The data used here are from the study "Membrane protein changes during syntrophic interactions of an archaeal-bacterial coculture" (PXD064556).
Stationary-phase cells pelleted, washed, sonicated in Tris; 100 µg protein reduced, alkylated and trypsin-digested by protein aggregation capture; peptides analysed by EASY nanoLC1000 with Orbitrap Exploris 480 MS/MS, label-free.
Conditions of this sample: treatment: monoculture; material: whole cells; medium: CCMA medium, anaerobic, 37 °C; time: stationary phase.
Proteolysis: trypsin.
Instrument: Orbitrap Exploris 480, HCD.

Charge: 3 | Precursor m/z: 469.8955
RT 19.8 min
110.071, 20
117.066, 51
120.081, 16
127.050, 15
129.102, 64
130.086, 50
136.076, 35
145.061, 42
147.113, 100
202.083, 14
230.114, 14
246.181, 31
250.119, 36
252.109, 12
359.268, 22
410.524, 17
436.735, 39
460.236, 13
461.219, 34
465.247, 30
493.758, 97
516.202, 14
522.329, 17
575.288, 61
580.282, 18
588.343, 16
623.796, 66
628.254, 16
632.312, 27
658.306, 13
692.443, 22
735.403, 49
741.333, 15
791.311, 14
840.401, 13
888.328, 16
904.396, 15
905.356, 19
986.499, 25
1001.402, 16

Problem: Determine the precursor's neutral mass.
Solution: 1406.665 Da, the result of (m/z minus 1.00728) times 3.

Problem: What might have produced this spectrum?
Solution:
1. GSNYGGHFNDLVK (prob. 99%)

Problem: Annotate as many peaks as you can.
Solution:
- imm. H, 110.07
- a2, 117.07
- imm. F, 120.08
- b2-H2O, 127.05
- y1-H2O, 129.10
- y1-NH3, 130.09
- imm. Y, 136.08
- b2, 145.06
- y1, 147.11
- internal-SN, 202.08
- y2, 246.18
- internal-GGH, 252.11
- y3, 359.27
- y7^2, 436.74
- y8^2, 465.25
- y9^2, 493.76
- b10-H2O^2, 516.20
- y10^2, 575.29
- y11-NH3^2, 623.80
- y11^2, 632.31
- y6, 735.40
- y9, 986.50